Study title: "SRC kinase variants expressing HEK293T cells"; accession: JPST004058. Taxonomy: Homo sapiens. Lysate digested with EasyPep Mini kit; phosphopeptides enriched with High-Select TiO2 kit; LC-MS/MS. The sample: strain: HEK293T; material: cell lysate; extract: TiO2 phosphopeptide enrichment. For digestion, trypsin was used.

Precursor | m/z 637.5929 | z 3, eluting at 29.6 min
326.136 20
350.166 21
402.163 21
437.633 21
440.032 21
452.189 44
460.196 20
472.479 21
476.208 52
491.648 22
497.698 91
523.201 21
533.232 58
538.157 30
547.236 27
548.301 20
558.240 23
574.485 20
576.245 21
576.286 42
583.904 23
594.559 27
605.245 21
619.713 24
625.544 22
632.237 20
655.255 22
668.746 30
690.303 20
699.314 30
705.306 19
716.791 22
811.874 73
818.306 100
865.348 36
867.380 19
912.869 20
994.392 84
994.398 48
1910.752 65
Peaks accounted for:
402.163: y3-17
476.208: y4
497.698: b8^2+
547.236: b9^2+
558.240: b5
668.746: b10^2+
705.306: b6
716.791: y11-18^2+
818.306: y6
865.348: b7
994.392: b8
1910.752: p
Proposed peptide: SGC[Carbamidomethyl]RPFC[Carbamidomethyl]EVY[Phospho]VGDER
Confidence: near certain
Modifications: carbamidomethylation on C3, carbamidomethylation on C7 and phosphorylation on Y10
Molecular formula: C76H116N23O29PS2
Bonds covered: 7 of 14
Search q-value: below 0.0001
Organism: Homo sapiens
Observed mass: 1909.757 Da
Residues whose order the peaks leave open: S1-P5, G12-R15